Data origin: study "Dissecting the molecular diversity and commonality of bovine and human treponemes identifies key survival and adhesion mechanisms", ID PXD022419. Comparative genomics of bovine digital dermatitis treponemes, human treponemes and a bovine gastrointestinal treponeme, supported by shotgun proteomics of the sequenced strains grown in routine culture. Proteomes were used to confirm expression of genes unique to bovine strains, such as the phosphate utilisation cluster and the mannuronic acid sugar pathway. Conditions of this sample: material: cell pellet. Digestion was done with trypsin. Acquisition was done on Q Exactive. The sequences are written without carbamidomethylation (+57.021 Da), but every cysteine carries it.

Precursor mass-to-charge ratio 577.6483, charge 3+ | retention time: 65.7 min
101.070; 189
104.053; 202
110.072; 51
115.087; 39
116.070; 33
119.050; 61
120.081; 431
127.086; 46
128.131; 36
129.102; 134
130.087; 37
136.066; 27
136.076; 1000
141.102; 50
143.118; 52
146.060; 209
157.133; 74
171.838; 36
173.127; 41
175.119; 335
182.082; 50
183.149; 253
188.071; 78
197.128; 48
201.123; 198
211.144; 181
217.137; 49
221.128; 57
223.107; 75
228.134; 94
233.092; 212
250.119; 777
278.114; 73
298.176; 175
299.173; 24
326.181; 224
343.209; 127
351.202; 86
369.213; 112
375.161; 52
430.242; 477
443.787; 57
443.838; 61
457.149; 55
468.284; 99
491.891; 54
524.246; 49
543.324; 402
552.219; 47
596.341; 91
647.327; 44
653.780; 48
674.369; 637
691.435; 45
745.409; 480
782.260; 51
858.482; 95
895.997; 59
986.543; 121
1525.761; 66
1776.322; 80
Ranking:
1. NYPLSAVQLAMISPAR, probability 99%
Modified residues: none
Formula: C77H127N21O22S
Calculated monoisotopic mass: 1729.9185 Da
Share of listed intensity explained: 71%
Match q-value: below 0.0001
Precursor neutral mass: 1729.923 Da
Order not fixed by the main ion series: N1-Y2, L4-Q8, P14-A15
Peak assignments:
y1: 175.12
y3: 343.21
y4: 430.24
y5: 543.32
y6: 674.37
y7: 745.41
y8: 858.48
b2: 278.11
b3: 375.16
b9: 986.54
y3-NH3: 326.18
a2: 250.12
internal LS-CO: 173.13
internal PL-CO: 183.15
internal LS: 201.12
internal PL: 211.14
internal VQ: 228.13
internal PLS: 298.18
internal AVQ: 299.17
internal PLSA: 369.21
internal PLSAV: 468.28
internal PLSAVQ: 596.34
imm Q: 101.07
imm M: 104.05
imm Y: 136.08